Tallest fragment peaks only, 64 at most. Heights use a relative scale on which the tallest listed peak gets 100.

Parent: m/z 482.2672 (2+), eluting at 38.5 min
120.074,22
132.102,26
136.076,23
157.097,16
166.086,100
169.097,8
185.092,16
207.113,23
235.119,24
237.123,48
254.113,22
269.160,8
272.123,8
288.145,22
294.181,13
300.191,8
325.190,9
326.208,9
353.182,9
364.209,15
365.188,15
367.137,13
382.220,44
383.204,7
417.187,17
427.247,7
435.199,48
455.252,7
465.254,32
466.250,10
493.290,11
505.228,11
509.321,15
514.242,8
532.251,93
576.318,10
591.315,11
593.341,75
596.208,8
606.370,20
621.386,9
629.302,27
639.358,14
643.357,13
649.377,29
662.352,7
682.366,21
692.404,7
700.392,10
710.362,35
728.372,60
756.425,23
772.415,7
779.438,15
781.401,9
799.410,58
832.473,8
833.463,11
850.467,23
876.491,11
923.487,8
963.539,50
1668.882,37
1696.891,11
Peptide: SPSVPLNHL
ID confidence: near certain
Alternative assignments: none in contention
Theoretical neutral mass: 962.5185 Da; Intensity explained: 17%; Cleavages seen: 7 of 8; Precursor neutral mass: 962.520 Da; Order not fixed by the main ion series: P5-L6
Explained peaks: 132.10 [y1], 157.10 [a2], 185.09 [b2], 254.11 [b3-H2O], 269.16 [y2], 272.12 [b3], 353.18 [b4-H2O], 383.20 [y3], 576.32 [y5-NH3], 593.34 [y5], 692.40 [y6], 779.44 [y7], 876.49 [y8]
Probable second peptide in the scan: HPAEPPVAF [z=2] - 166.09 [y1], 235.12 [b2], 237.12 [y2], 435.20 [b4], 532.25 [b5], 629.30 [b6], 728.37 [b7], 799.41 [b8]

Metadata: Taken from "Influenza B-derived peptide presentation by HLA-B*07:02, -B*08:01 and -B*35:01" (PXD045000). The sample originates from Homo sapiens. Conditions of this sample: strain: C1R.B*07:02; material: B-lymphoblastoid cells; genotype: transfected with HLA-B*07:02; treatment: uninfected; extract: HLA class I peptides immunopurified with W6/32 antibody; fraction: pool 6. Note that the peptides were measured with no protease digestion. Acquired on Q Exactive.